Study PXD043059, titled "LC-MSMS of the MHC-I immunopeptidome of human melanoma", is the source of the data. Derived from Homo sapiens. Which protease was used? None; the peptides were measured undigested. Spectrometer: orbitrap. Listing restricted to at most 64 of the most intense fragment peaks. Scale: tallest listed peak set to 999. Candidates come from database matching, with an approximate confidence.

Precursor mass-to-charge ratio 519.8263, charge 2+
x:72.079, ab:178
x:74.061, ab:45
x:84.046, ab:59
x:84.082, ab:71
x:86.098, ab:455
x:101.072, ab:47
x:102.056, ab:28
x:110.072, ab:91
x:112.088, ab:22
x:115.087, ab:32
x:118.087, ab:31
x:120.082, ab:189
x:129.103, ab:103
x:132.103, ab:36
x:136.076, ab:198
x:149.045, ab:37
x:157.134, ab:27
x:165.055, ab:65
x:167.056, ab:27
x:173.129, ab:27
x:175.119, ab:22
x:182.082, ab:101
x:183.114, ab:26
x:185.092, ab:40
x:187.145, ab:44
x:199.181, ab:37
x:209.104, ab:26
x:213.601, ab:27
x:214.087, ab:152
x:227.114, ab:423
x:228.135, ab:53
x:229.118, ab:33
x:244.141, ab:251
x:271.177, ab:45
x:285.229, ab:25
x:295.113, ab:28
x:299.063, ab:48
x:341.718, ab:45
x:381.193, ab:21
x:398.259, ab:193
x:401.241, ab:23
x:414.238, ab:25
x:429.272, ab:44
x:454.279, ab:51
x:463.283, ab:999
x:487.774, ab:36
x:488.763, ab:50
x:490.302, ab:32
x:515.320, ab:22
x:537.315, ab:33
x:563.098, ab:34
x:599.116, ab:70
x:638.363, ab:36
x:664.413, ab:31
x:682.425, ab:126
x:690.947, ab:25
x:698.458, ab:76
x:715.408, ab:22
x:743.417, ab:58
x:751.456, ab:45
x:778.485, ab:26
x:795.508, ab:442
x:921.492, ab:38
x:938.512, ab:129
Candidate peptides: {"SRPPVTLRL": "99%"}
Calculated monoisotopic mass: 1037.6346 Da | Precursor error: +3.4 ppm | Share of listed intensity explained: 41% | Neutral mass: 1037.638 Da | Stretches of unproven order: S1-R2, P4-V5
Annotated peaks: immonium V = 72.079, immonium T = 74.061, immonium L/I = 86.098, immonium R-NH3 = 112.088, y1 = 132.103, b2-NH3 = 227.114, b2 = 244.141, y2-NH3 = 271.177, y7^2 = 398.259, b8^2 = 454.279, b5 = 537.315, b6 = 638.363, int. PPVTLR = 664.413, y6 = 698.458, b7 = 751.456, y7-NH3 = 778.485, y7 = 795.508